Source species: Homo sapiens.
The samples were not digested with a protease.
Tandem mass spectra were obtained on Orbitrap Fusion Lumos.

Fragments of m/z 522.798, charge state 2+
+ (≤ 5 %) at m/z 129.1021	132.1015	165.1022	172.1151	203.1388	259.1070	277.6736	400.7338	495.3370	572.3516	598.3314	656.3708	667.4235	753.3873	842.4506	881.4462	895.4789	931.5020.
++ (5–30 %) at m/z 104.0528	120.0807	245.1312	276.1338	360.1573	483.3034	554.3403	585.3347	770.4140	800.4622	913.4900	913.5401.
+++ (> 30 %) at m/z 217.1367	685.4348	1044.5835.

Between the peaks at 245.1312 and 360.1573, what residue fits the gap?
The gap comes to 115.0261. The residue that fits is aspartate (D), residue mass 115.0269.

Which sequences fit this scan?
#1 MIDPRTKAL (firm)

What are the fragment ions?
y1 +L at 132.1015, y2 +A at 203.1388, y6 at 685.4348, y7 +D at 800.4622, y7++ at 400.7338, y8 +I at 913.5401, b2 +MI at 245.1312, b3 +D at 360.1573, b7 at 842.4506, b8 +A at 913.4900, y6-H2O at 667.4235, b8-H2O at 895.4789, a2 at 217.1367, precursor at 1044.5835, internal PRTK at 483.3034, internal PRTKA at 554.3403, imm M at 104.0528

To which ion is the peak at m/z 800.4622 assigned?
The ion observed at m/z 800.4622 is y7. It represents the last 7 residues (DPRTKAL), charge 1+.

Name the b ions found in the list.
b2, b3, b7 and b8.

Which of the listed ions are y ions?
y1, y2, y6, y7 and y8.